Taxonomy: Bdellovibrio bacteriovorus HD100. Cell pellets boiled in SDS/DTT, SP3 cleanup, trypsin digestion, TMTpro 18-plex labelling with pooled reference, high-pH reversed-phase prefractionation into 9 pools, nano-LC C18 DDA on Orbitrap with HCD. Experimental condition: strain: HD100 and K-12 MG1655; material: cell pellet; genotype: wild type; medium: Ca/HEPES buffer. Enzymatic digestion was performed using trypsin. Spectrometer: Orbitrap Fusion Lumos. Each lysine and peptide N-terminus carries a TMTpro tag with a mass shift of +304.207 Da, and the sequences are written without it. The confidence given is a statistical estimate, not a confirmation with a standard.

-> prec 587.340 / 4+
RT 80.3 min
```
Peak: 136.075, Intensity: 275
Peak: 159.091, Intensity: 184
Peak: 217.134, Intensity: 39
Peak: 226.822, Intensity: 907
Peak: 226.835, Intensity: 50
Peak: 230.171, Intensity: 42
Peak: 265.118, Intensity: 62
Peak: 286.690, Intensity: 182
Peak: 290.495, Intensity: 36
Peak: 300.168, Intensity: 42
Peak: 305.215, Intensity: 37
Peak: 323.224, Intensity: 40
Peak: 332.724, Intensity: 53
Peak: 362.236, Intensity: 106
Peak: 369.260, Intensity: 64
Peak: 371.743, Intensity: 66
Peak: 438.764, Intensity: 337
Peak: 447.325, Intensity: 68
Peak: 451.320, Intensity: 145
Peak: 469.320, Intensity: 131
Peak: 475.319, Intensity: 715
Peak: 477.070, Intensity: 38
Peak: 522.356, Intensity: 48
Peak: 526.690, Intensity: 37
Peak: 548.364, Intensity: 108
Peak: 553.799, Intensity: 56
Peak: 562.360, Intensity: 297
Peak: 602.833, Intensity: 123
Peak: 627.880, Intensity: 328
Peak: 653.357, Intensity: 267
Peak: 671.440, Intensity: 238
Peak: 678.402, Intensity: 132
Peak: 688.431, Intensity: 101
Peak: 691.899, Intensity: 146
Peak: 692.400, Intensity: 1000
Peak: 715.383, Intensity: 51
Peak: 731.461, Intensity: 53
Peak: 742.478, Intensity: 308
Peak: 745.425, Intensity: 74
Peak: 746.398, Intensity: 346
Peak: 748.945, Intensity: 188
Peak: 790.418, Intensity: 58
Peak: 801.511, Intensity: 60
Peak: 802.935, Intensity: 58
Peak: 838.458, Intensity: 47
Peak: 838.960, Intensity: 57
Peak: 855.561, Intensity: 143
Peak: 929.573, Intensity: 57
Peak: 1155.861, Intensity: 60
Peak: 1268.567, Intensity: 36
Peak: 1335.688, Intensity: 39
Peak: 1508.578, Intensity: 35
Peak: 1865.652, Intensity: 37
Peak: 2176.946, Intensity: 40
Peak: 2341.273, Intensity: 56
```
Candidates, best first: {"GIPVALWTVNDPDRGK": "very strong, 99%"}
Elemental formula: C94[13C]14H174N24[15N]4O29 | Calculated monoisotopic mass: 2345.3353 Da | Share of listed intensity explained: 39% | Backbone bonds with an ion: 10 of 15 | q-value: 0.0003 | Protein match: GP-PDE domain-containing protein (Bd2198, Q6ML24) | Protein's organism: Bdellovibrio bacteriovorus
Explained peaks:
immonium W 159.091
intact tag 305.215
y3++ 332.724
b1 362.236
y5++ 438.764
a2 447.325
y1 451.320
b2 475.319
y8++ 602.833
y9++ 653.357
b4 671.440
b5 742.478
y10++ 746.398
y11++ 802.935
y12++ 838.458
y12++ isotope 838.960
b6 855.561